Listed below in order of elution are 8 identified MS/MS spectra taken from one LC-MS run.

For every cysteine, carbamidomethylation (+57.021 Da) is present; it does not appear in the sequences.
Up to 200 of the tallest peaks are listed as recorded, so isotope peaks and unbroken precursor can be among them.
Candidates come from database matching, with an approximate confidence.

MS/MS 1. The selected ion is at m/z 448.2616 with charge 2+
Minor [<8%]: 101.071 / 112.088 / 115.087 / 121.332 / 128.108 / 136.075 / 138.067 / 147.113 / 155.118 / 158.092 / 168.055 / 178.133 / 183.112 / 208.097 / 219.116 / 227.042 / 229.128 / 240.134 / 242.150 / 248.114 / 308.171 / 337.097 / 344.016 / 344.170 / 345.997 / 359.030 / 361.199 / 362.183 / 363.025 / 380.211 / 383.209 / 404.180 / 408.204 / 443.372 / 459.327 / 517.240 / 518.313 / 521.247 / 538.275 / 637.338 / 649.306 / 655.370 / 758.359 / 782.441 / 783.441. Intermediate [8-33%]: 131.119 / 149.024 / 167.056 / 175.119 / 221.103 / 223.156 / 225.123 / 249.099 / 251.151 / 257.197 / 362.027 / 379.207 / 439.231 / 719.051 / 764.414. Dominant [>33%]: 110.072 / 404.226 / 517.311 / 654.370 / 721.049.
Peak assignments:
  101.071 immonium Q
  110.072 immonium H
  112.088 immonium R-NH3
  158.092 y1-NH3
  175.119 y1
  223.156 internal HL-CO
  225.123 b2-NH3
  229.128 y2-NH3
  242.150 b2
  251.151 internal HL
  308.171 internal HLG
  362.183 b3-NH3
  379.207 b3
  380.211 b3+i
  383.209 y7-NH3²⁺
  404.226 y4
  517.311 y5
  518.313 y5+i
  637.338 y6-NH3
  654.370 y6
  655.370 y6+i
  764.414 y7-H2O
What it could be:
* IQHLGTAR: 99%
Explained intensity: 59%
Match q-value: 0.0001

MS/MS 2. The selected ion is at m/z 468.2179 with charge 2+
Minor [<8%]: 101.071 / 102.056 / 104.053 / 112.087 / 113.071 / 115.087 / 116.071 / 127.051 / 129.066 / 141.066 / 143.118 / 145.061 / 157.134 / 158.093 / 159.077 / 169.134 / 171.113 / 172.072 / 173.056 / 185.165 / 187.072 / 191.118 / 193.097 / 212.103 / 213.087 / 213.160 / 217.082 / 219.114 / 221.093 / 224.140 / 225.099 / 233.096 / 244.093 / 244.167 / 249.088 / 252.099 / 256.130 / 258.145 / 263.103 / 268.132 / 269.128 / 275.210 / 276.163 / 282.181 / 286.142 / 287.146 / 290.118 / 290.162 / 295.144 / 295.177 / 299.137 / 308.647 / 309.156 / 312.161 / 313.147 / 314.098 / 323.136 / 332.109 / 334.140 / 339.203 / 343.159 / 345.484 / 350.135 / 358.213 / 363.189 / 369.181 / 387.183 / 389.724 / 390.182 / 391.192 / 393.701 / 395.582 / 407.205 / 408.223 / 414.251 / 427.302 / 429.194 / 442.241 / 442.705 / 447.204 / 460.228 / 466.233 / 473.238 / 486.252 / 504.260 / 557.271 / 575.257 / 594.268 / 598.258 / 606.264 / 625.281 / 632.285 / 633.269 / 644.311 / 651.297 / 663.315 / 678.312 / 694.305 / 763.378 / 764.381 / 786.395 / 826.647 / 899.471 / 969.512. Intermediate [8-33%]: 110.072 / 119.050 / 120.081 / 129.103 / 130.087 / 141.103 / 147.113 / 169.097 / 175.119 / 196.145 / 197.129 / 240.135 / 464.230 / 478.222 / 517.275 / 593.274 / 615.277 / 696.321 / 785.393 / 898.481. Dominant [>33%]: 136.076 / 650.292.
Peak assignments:
  102.056 immonium E
  104.053 immonium M
  112.087 immonium R-NH3
  145.061 a2
  158.093 y1-NH3
  173.056 b2
  175.119 y1
  244.093 internal GEG
  258.145 a3
  268.132 b3-H2O
  276.163 y2
  286.142 b3
  290.118 internal GMT
  343.159 b4
  390.182 y3-NH3
  407.205 y3
  447.204 y4-NH3
  464.230 y4
  575.257 y5-H2O
  593.274 y5
  632.285 y6-H2O
  633.269 y6-NH3
  650.292 y6
  651.297 y6+i
  763.378 y7
  764.381 y7+i
What it could be:
* DGIGEGMTR: 99%
Explained intensity: 32%
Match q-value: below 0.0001

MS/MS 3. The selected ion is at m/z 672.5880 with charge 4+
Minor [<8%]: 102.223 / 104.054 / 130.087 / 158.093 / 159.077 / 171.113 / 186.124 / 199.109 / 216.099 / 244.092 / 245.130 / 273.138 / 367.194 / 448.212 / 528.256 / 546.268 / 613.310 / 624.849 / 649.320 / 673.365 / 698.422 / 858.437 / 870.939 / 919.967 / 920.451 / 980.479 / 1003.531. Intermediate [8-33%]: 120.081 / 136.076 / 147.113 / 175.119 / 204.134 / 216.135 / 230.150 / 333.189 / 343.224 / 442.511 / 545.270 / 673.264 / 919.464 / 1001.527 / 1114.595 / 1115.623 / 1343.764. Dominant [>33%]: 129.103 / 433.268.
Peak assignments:
  104.054 immonium M
  120.081 immonium F
  158.093 y1-NH3
  175.119 y1
  216.099 y4-NH3²⁺
  245.130 b2
  273.138 y5²⁺
  333.189 y3
  448.212 y4
  545.270 y5
  613.310 y17³⁺
  858.437 y8
  870.939 y16²⁺
  919.464 y17²⁺
  919.967 y17²⁺+i
What it could be:
* MISKQDFPTINDRAPDGQKPDGTR: 90%
Explained intensity: 27%
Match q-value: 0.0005

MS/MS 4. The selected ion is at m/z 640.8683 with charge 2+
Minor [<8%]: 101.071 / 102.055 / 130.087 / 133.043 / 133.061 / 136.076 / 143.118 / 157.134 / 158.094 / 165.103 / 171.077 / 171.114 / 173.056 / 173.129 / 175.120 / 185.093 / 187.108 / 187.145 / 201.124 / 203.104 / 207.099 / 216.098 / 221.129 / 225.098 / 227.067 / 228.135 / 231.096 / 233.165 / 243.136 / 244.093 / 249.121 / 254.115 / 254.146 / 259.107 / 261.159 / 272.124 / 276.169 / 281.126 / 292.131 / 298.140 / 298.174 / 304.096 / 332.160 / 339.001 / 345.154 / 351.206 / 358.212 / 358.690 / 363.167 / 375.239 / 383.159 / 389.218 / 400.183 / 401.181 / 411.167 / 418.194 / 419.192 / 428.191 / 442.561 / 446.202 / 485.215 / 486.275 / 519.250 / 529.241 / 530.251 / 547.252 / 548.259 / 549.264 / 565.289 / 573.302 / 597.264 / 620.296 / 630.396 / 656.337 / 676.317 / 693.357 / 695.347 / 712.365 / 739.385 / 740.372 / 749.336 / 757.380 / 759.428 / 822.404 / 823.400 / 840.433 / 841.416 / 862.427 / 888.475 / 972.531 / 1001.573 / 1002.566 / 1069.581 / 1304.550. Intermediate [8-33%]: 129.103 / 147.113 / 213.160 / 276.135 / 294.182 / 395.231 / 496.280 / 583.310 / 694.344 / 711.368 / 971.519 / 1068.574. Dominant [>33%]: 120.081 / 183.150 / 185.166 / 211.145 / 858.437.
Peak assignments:
  101.071 immonium Q
  120.081 immonium F
  129.103 y1-H2O
  130.087 y1-NH3
  147.113 y1
  183.150 internal PI-CO
  185.093 internal TT-H2O
  185.166 a2
  203.104 internal TT
  211.145 internal PI
  213.160 b2
  216.098 internal QS
  233.165 internal IF-CO
  261.159 internal IF
  276.135 internal FQ
  276.169 y2-H2O
  294.182 y2
  345.154 internal FQS-H2O
  358.212 internal PIF
  363.167 internal FQS
  389.218 internal IFQ
  395.231 y3
  418.194 internal QSTT
  486.275 internal PIFQ
  496.280 y4
  573.302 internal PIFQS
  583.310 y5
  693.357 y6-H2O
  694.344 y6-NH3
  695.347 y6-NH3+i
  711.368 y6
  712.365 y6+i
  840.433 y7-H2O
  841.416 y7-NH3
  858.437 y7
  971.519 y8
  1068.574 y9
  1069.581 y9+i
What it could be:
* IVPIFQSTTFK: 99%
Explained intensity: 80%
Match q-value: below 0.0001

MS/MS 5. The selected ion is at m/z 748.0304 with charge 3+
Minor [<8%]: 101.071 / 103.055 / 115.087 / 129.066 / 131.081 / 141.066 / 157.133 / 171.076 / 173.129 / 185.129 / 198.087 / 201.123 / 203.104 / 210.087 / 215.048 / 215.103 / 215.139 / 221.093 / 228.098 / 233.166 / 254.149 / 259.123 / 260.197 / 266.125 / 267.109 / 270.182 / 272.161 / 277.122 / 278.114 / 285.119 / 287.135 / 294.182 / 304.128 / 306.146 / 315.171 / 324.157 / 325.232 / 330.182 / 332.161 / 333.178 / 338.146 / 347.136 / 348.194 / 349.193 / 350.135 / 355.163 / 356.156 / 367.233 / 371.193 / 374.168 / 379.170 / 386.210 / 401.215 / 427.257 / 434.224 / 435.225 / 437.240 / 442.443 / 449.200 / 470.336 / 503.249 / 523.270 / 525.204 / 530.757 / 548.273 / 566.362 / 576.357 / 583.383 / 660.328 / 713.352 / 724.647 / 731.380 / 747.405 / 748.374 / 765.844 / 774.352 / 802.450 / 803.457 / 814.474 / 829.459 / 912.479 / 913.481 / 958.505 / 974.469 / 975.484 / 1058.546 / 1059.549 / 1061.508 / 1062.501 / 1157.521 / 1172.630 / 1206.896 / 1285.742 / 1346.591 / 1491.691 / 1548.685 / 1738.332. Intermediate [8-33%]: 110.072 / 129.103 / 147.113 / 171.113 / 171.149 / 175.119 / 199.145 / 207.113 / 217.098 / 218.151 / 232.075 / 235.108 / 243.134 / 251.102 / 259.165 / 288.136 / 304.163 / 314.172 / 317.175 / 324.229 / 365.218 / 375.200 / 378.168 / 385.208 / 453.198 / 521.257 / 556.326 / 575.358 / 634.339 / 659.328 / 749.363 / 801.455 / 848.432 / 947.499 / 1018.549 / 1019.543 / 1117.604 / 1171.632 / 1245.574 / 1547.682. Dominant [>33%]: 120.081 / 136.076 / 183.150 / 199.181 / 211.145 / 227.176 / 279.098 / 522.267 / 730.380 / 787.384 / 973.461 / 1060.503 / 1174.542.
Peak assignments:
  101.071 internal GA-CO
  110.072 immonium H
  120.081 immonium F
  129.066 internal GA
  136.076 immonium Y
  175.119 y1
  199.181 a2
  207.113 internal FS-CO
  217.098 internal FS-H2O
  221.093 internal YG
  227.176 b2
  235.108 internal FS
  266.125 internal GAH
  278.114 internal YGG
  287.135 y2-NH3
  288.136 internal FSA-H2O
  304.163 y2
  306.146 internal FSA
  330.182 internal LFS-H2O
  348.194 internal LFS
  374.168 internal STAN
  375.200 y3
  522.267 y4
  523.270 y4+i
  530.757 y9²⁺
  659.328 y5
  660.328 y5+i
  765.844 y15-NH3²⁺
  774.352 y15²⁺
  787.384 y7
  973.461 y8
  974.469 y8+i
  1060.503 y9
  1061.508 y9+i
  1157.521 y10-NH3
  1174.542 y10
  1245.574 y11
  1547.682 y15
  1548.685 y15+i
What it could be:
* LLFSAYGGSTANSWGAHFAER: 99%
Explained intensity: 46%
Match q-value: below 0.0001
Another precursor seems to contribute: YDVVAVVDLSTDAK/2 at m/z 747.89, with y1 147.113, y2 218.151, b2 279.098, y3 333.178, b3 378.168, y4 434.224, y5 521.257, b5 548.273, y6 634.339, y8 848.432, y10 1018.549

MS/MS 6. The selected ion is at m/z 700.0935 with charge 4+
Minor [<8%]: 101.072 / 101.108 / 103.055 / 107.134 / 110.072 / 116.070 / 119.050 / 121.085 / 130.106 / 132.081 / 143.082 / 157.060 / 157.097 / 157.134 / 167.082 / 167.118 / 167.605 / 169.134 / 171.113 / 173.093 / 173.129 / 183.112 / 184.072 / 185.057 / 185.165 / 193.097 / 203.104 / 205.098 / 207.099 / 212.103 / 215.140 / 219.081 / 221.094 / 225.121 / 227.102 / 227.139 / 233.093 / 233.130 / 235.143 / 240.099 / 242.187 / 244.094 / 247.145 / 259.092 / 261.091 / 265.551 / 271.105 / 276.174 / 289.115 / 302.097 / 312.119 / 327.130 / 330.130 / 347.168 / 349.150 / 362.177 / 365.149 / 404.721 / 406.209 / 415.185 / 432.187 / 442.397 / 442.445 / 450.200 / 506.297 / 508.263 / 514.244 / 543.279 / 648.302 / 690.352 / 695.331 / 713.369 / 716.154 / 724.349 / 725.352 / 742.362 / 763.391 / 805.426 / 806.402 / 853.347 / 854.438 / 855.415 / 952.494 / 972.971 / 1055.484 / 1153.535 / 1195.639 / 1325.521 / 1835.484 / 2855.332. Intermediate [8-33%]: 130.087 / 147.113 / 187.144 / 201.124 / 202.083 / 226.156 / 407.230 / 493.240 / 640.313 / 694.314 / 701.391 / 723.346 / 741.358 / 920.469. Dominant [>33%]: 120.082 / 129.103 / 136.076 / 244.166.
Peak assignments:
  101.108 a1
  120.082 immonium F
  121.085 immonium F+i
  129.103 y1-H2O
  130.087 y1-NH3
  130.106 y1-H2O+i
  136.076 immonium Y
  147.113 y1
  173.129 internal IS-CO
  183.112 internal IS-H2O
  184.072 internal SN-H2O
  187.144 internal TI-CO
  193.097 internal YG-CO
  201.124 internal IS
  202.083 internal SN
  215.140 internal TI
  219.081 internal SM
  221.094 internal YG
  226.156 y2-H2O
  227.139 y2-NH3
  244.166 y2
  259.092 internal EE
  261.091 internal ME
  271.105 internal SNS-H2O
  276.174 internal FK
  289.115 internal SNS
  302.097 internal DAD
  312.119 internal EEA-H2O
  330.130 internal EEA
  349.150 internal GGSF
  362.177 b7-H2O²⁺
  365.149 internal YGGS
  406.209 b4
  407.230 y3
  415.185 internal DADI
  493.240 b5
  506.297 y4
  640.313 b6
  723.346 b7-H2O
  724.349 b7-H2O+i
  725.352 b7-H2O+2i
  741.358 b7
  742.362 b7+i
  854.438 b8
  920.469 y8
  1195.639 y10
What it could be:
* KYGGSFTISNSMEEAFKDADIVYPK: 90%
Explained intensity: 76%
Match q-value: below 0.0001

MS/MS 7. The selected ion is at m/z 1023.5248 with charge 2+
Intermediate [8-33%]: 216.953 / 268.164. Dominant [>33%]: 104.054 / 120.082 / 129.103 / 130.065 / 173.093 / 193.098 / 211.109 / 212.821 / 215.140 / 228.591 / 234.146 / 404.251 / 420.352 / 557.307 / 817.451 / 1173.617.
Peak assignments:
  104.054 immonium M
  120.082 immonium F
  129.103 y1-H2O
  173.093 b2
  215.140 internal TL
  234.146 y2
  268.164 b3-H2O
  404.251 y4
  557.307 y5
  817.451 y7
  1173.617 y10
What it could be:
* ATLDGMANVLNEFLH[+15.9949]GISK: 90%
Explained intensity: 72%

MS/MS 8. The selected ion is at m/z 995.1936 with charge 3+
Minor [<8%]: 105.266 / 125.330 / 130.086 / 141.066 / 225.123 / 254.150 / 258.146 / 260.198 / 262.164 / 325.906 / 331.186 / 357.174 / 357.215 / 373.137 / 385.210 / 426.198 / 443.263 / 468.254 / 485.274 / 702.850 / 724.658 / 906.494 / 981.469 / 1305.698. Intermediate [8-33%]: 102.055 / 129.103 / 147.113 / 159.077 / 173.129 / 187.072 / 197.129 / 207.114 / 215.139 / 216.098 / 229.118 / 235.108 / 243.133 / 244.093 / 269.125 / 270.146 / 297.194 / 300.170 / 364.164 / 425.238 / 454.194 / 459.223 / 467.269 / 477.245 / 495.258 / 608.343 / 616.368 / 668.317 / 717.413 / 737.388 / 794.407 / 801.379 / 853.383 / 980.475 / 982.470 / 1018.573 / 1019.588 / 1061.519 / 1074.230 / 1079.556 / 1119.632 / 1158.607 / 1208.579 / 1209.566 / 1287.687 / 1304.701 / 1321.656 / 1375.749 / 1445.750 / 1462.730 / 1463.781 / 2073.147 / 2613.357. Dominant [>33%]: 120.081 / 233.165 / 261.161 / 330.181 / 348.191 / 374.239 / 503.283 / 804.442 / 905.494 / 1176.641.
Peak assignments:
  102.055 immonium E
  120.081 immonium F
  129.103 y1-H2O
  130.086 y1-NH3
  141.066 internal SA-H2O
  147.113 y1
  159.077 internal SA
  187.072 internal EG
  197.129 internal LT-H2O
  207.114 internal FS-CO
  215.139 internal LT
  216.098 internal SAG
  225.123 internal LE-H2O
  229.118 internal EV
  233.165 a2
  235.108 internal FS
  243.133 internal LE
  244.093 internal EN
  258.146 internal VSA
  260.198 y2
  261.161 b2
  262.164 b2+i
  300.170 y5-NH3²⁺
  330.181 b3-H2O
  331.186 b3-H2O+i
  348.191 b3
  357.174 internal LEN
  357.215 y3-NH3
  373.137 internal EGGE
  374.239 y3
  477.245 b4-H2O
  485.274 y4-H2O
  495.258 b4
  503.283 y4
  608.343 b5
  616.368 y5
  717.413 y6
  737.388 b6
  794.407 b7
  804.442 y7
  905.494 y8
  906.494 y8+i
  980.475 b9
  1018.573 y9
  1061.519 b10-H2O
  1079.556 b10
  1119.632 y10
  1176.641 y11
  1208.579 b11
  1287.687 y13-NH3
  1304.701 y13
  1305.698 y13+i
  1321.656 b12
  1375.749 y14
  1445.750 y15-NH3
What it could be:
* LFSFLEGGEVELTVSAGAGTITSTLENLK: 99%
Explained intensity: 79%
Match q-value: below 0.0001

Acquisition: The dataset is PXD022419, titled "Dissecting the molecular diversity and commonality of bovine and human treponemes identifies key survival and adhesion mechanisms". The sample: material: cell pellet. Proteins were cut into peptides with trypsin. Instrument: Q Exactive.